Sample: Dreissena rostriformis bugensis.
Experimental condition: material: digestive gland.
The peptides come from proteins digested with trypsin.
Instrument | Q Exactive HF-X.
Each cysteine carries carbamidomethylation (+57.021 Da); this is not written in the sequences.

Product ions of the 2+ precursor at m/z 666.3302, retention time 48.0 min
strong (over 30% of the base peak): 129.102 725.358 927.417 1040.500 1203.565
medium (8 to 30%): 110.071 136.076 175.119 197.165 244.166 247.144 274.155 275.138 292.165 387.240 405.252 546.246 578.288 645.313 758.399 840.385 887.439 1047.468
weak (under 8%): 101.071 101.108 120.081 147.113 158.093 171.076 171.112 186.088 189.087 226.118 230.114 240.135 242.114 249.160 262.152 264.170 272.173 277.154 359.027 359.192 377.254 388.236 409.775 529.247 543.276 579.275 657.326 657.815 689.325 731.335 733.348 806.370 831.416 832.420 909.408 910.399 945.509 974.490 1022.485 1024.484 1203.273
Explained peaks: 1040.500 -> y9; 927.417 -> y8; 1203.565 -> y10; 725.358 -> y6; 175.119 -> y1; 840.385 -> y7; 136.076 -> Y immonium; 292.165 -> b2; 405.252 -> b3; 387.240 -> b3-H2O; 578.288 -> y5; 274.155 -> b2-H2O; 275.138 -> b2-NH3; 101.071 -> Q immonium; 249.160 -> internal YI-CO; 101.108 -> a1; 171.076 -> internal TS-H2O; 657.815 -> p-NH3++; 579.275 -> b10++; 189.087 -> internal TS; 377.254 -> a3; 264.170 -> a2; 120.081 -> F immonium; 1022.485 -> y9-H2O; 910.399 -> y8-NH3; 230.114 -> internal QT; 909.408 -> y8-H2O; 277.154 -> internal YI; 657.326 -> p-H2O++; 158.093 -> y1-NH3; 262.152 -> y2
Ranking:
#1 KYISDFSQTSR (confidence 99%)
Elemental formula: C58H90N16O20 | Monoisotopic mass: 1330.6517 Da | Precursor error: -4.4 ppm | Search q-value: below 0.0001